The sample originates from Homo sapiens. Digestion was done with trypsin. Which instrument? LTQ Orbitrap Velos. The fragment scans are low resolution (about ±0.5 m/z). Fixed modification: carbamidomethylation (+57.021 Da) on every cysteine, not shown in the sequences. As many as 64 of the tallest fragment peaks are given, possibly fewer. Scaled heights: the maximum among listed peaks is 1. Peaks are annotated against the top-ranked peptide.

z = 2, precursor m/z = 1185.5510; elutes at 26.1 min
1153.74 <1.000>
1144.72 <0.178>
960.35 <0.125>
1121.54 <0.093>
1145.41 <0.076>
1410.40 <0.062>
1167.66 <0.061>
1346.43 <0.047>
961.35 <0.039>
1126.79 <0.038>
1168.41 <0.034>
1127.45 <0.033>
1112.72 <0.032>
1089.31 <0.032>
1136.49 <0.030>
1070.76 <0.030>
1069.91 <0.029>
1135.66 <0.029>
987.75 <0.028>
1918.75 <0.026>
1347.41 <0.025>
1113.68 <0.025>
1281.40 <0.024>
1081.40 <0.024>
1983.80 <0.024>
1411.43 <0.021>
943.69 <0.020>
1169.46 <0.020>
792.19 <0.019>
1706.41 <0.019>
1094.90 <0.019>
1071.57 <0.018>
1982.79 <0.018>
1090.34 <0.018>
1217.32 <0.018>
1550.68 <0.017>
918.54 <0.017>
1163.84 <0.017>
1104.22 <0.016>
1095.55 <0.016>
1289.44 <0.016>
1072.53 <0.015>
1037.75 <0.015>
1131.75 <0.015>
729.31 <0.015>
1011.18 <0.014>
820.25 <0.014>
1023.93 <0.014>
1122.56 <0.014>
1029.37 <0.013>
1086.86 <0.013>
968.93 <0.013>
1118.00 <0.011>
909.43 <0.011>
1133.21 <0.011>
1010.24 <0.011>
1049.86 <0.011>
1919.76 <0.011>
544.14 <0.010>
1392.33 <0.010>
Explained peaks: {"960.35": "y9", "961.35": "y9 13C", "1069.91": "b20 2+", "1081.40": "b10", "1089.31": "y10", "1090.34": "y10 13C", "1126.79": "b21 2+", "1281.40": "b12", "1410.40": "b13", "1411.43": "b13 13C", "1918.75": "b18-H2O"}
Peptide call: SGKDGVM[Oxidation]EM[Oxidation]NSIEPAKETTTNV
Reliability: 99%
Monoisotopic mass: 2369.0727 Da
Share of listed intensity explained: 16%
Protein match: Solute carrier family 2, facilitated glucose transporter member 3 (SLC2A3, P11169)
Protein positions: 475-496
Species: Homo sapiens
Observed mass: 2369.087 Da